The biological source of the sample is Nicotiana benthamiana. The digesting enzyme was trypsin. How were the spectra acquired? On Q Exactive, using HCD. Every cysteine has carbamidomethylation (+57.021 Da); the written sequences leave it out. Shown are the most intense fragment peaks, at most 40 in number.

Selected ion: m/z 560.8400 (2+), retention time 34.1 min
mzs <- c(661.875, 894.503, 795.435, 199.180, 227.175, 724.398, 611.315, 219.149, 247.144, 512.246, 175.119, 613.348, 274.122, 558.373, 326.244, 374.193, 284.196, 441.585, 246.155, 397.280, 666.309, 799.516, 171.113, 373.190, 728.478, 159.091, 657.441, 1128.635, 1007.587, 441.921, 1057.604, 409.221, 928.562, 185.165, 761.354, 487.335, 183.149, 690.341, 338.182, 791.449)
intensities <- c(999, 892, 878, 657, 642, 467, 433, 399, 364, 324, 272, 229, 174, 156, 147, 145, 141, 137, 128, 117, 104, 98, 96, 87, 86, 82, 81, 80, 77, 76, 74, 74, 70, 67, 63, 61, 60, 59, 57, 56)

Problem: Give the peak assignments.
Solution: 175.119 y1, 338.182 y2, 512.246 y4, 611.315 y5, 724.398 y6, 795.435 y7, 894.503 y8, 1007.587 y9, 227.175 b2, 326.244 b3, 397.280 b4, 199.180 a2, 171.113 int VA, 284.196 int LVA

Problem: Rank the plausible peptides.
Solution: LLVALVSSYR
Chance of being right: 0.99
Further peaks fit a co-eluting peptide: VFIPPAEEAAVAALKR, charge 3, m/z 561.33; its peaks: 247.144 b2, 487.335 y4, 558.373 y5, 657.441 y6, 728.478 y7, 799.516 y8, 928.562 y9, 1057.604 y10, 1128.635 y11